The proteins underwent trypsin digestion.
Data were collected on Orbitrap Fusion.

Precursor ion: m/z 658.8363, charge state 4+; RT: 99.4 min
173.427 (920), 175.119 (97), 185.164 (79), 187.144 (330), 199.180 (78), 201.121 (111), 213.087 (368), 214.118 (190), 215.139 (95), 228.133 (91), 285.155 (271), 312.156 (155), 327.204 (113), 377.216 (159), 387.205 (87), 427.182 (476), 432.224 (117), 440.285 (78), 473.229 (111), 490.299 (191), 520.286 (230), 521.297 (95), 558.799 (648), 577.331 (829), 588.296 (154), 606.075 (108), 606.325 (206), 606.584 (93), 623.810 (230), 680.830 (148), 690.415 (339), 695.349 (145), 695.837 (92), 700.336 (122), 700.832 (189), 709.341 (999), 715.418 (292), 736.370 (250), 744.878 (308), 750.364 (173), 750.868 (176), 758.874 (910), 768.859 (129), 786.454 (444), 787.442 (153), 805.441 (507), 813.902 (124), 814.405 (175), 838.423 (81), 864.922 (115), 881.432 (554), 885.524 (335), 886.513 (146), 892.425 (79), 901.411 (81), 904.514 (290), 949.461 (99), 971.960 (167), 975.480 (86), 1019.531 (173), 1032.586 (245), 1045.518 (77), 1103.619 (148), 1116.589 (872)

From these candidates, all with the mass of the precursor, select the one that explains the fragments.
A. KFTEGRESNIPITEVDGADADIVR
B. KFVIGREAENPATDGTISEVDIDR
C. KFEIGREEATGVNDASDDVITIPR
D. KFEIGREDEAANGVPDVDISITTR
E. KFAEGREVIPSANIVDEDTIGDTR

Candidate D: KFEIGREDEAANGVPDVDISITTR. Compare the matched b and y ions: 2 for A, 1 for B, 2 for C, 19 for D and 1 for E.

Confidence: confident, 99%
Annotated peaks: y1 (175.12) | internal IT-28 (187.14) | internal IS (201.12) | internal PD (213.09) | internal IT (215.14) | internal VPD (312.16) | y3 (377.22) | b3-18 (387.21) | internal PDVD (427.18) | b13(3+) (473.23) | y4 (490.30) | y10(2+) (558.80) | y5 (577.33) | b10(2+) (588.30) | b11(2+) (623.81) | b12(2+) (680.83) | y6 (690.42) | b13-18(2+) (700.34) | b13-17(2+) (700.83) | b13(2+) (709.34) | b14-17(2+) (750.36) | b14-17(2+)+i (750.87) | b14(2+) (758.87) | y7-18 (787.44) | y7 (805.44) | b16(2+) (864.92) | y8-18 (886.51) | y8 (904.51) | b18(2+) (971.96) | b8 (975.48) | y9 (1019.53) | y10 (1116.59)